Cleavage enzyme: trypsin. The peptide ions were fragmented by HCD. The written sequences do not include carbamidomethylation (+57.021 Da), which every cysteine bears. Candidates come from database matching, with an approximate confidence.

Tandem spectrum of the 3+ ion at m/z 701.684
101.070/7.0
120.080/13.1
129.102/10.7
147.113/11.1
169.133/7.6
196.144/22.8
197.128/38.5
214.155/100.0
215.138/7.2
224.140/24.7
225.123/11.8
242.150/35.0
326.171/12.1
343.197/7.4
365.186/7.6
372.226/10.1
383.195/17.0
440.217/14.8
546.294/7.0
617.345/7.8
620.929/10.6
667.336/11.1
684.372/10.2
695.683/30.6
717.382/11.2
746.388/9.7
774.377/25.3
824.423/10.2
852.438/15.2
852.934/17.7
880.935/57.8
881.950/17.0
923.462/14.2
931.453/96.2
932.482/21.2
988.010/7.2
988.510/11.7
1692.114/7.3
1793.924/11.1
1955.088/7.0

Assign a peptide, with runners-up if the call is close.
  QLTGGVDVERNSTEAERNK - 99%

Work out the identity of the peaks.
mz,ion
214.155,a2
931.453,y17^2
880.935,y16^2
197.128,internal LT-H2O
242.150,b2
695.683,precursor-H2O^3
774.377,y13^2
224.140,b2-H2O
383.195,b4-NH3
440.217,b5-NH3
326.171,b3-NH3
225.123,b2-NH3
988.510,y18^2 M+1
147.113,y1
667.336,y11^2
129.102,y1-H2O
746.388,y6
617.345,y5
365.186,y6-NH3^2
343.197,b3
988.010,y18^2
215.138,internal LT
546.294,y4
101.070,a1

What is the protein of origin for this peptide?
Eukaryotic translation initiation factor 4 gamma 3 (EIF4G3, O43432), residues 1179 to 1197.